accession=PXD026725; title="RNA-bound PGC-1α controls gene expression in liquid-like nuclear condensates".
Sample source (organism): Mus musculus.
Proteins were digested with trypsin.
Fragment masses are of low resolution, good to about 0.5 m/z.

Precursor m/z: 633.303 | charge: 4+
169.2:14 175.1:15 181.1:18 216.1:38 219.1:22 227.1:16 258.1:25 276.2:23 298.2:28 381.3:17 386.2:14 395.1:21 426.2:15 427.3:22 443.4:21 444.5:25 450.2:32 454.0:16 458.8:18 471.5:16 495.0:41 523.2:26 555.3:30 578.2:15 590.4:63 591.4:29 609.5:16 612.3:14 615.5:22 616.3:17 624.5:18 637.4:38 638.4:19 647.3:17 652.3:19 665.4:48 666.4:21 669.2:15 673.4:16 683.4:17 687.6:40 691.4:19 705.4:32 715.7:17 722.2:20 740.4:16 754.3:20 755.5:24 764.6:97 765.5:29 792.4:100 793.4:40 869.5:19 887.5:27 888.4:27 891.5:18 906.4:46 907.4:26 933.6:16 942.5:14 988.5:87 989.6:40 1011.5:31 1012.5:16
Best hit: SQPNHTPSGPPGPSSNPVSN[+0.9840]GKETR, 95%
Monoisotopic mass: 2529.1844 Da; Backbone bonds with an ion: 14 of 24; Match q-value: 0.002; Protein: SOSS complex subunit B1 (Nabp2, Q8R2Y9); Residues: 183-207; Residues the ladder does not order: S1-Q2, H5-T6, P7-G9, P11-G12, P13-N16, G21-E23
Ion assignments:
| m/z | ion |
|---|---|
| 792.4 | y7 |
| 764.6 | y15 2+ |
| 988.5 | y9 |
| 590.4 | y5 |
| 665.4 | b6 |
| 906.4 | b9 |
| 495.0 | y9 2+ |
| 989.6 | y9 13C |
| 687.6 | y13 2+ |
| 793.4 | y7 13C |
| 216.1 | b2 |
| 637.4 | a6 |
| 705.4 | y6 |
| 591.4 | y5 13C |
| 907.4 | b9 13C |
| 276.2 | y2 |
| 427.3 | b4 |
| 666.4 | b6 13C |
| 891.5 | y8 |
| 647.3 | b6-H2O |
| 454.0 | b9 2+ |
| 933.6 | y19 2+ |
| 740.4 | y22 3+ |
| 175.1 | y1 |